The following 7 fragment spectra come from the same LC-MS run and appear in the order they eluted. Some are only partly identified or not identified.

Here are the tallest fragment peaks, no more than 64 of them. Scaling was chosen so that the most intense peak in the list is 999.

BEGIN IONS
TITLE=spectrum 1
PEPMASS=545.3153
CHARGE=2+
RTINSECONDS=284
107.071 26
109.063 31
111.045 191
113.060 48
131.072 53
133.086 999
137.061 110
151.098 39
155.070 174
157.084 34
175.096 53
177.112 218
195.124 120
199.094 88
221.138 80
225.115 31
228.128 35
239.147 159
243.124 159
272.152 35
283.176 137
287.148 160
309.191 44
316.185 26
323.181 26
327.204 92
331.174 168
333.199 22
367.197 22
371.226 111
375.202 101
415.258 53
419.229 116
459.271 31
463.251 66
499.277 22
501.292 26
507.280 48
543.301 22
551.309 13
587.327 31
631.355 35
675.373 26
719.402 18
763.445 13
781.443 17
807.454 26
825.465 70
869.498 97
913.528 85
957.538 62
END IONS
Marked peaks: no assignments
Suggested sequence: no confident match

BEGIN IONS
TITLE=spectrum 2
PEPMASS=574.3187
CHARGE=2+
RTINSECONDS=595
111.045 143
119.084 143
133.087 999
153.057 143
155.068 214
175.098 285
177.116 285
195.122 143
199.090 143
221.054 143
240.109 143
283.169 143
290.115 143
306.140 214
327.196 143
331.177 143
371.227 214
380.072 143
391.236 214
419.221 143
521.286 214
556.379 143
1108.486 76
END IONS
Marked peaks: no assignments
Suggested sequence: unknown

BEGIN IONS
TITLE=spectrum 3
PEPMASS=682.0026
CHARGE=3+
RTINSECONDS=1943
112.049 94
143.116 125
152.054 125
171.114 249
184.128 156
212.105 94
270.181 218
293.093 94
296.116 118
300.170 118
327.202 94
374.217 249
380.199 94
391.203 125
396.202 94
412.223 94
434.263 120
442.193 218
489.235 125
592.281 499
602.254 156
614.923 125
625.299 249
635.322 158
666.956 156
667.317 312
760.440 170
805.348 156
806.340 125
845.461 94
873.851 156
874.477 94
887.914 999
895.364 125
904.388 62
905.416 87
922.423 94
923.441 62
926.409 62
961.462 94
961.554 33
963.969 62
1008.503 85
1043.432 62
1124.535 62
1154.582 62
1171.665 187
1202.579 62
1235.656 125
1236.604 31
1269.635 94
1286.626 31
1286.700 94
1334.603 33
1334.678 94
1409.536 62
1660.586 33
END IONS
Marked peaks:
mz,ion
391.20,y3+
922.42,y7+
1236.60,y10+
667.32,y11++
887.91,y15++
592.28,y15+++
625.30,y16+++
171.11,b2+
270.18,b3+
1008.50,b10+
327.20,y3-CH4SO+
904.39,y7-H2O+
905.42,y7-NH3+
1235.66,y11-H3PO4+
1269.64,y11-CH4SO+
635.32,y11-CH4SO++
963.97,y17-H2O++
1202.58,b12-NH3+
143.12,a2+
412.22,internal-PLSN
442.19,internal-PDTQ
923.44,y7+ M+1
Suggested sequence: VAVPDTQPLSNPPRT(ph)PM(ox)K, probability 90%
Modified residues: phosphorylation on T15 and oxidation on M17
Theoretical neutral mass: 2042.9860 Da
Error: -0.0 ppm
Bonds covered: 7 of 17
From protein: Protein KINESIN LIGHT CHAIN-RELATED 1 (KLCR1, O81629)

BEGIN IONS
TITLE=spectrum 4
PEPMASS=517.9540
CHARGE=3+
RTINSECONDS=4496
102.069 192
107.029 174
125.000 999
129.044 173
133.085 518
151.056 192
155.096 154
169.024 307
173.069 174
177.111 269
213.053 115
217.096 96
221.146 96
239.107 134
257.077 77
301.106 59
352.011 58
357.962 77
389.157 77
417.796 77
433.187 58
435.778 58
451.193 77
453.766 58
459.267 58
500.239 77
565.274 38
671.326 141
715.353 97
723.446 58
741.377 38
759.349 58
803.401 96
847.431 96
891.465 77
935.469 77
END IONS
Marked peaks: no assignments
Suggested sequence: not identified

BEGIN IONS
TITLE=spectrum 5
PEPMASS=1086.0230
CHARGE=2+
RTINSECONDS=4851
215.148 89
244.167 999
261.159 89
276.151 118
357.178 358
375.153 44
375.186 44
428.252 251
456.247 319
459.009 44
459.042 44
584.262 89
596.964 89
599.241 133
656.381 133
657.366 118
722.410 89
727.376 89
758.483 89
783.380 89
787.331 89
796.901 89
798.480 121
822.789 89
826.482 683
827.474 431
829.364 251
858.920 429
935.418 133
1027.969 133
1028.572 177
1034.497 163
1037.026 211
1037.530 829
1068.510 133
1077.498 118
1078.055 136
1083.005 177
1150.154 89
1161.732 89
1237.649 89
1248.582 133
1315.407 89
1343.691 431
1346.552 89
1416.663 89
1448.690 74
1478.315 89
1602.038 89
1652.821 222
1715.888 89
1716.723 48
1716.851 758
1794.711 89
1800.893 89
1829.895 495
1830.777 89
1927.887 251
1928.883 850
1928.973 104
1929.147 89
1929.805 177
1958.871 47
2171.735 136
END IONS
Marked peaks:
mz,ion
244.17,y2+
657.37,y6+
456.25,b4+
656.38,b6+
826.48,b8+
1927.89,b18+
727.38,y7-NH3+
1829.90,b18-H3PO4+
798.48,a8+
1037.03,parent-H3PO4++
1077.50,parent-NH3++
357.18,internal-QLD
827.47,b8+ M+1
Suggested sequence: GRLELSAVPS(ph)SYSSGQLDPK, probability 50% or GRLELSAVPSS(ph)YSSGQLDPK, probability 15% or GRLELSAVPSSYS(ph)SGQLDPK, probability 10% or GRLELSAVPSSYSS(ph)GQLDPK, probability 10%
Too few site-determining ions to place the modification firmly.
From protein: glucose-6-phosphate 1-epimerase (At5g57330, A0A178UC08)

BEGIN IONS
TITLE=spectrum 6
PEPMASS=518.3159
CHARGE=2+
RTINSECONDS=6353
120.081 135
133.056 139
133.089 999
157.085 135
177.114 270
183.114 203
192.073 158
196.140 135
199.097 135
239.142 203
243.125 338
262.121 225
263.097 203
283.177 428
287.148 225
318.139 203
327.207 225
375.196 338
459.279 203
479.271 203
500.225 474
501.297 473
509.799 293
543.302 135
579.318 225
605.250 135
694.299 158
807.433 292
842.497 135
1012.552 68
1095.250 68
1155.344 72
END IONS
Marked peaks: no assignments
Suggested sequence: unknown

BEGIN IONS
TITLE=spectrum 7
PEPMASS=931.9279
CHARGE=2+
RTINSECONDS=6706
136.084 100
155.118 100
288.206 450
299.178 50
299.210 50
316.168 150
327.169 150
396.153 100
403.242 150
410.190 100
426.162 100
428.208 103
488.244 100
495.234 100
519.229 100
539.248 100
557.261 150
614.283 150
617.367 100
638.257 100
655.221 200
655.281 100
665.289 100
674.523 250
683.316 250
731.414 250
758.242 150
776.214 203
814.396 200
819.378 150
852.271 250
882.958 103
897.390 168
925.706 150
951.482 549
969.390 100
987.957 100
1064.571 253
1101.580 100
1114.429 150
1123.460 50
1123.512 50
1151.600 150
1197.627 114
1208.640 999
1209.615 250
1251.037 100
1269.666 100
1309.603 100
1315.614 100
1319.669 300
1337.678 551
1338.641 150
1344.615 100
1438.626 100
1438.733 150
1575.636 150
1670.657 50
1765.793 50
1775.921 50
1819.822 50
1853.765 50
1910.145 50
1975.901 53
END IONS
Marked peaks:
mz,ion
288.21,y2+
403.24,y3+
617.37,y5+
731.41,y6+
951.48,y8+
1064.57,y9+
1151.60,y10+
1208.64,y11+
1337.68,y12+
1438.73,y13+
655.22,b6+
969.39,b10+
1575.64,b15+
1319.67,y12-H2O+
327.17,b4-H3PO4+
428.21,b5-H3PO4+
557.26,b6-H3PO4+
614.28,b7-H3PO4+
814.40,b9-H3PO4+
1114.43,b11-H2O+
882.96,parent-H3PO4++
Suggested sequence: S(ph)GSLTEGSLGYNTIDLR, probability 55% or SGS(ph)LTEGSLGYNTIDLR, probability 45%
Too few site-determining ions to place the modification firmly.

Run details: Sample from Arabidopsis thaliana. Phosphopeptide-enriched protein digests from Arabidopsis plants analysed by LC-MS/MS on a TripleTOF 5600. Digestion: trypsin. The instrument used was TripleTOF 5600.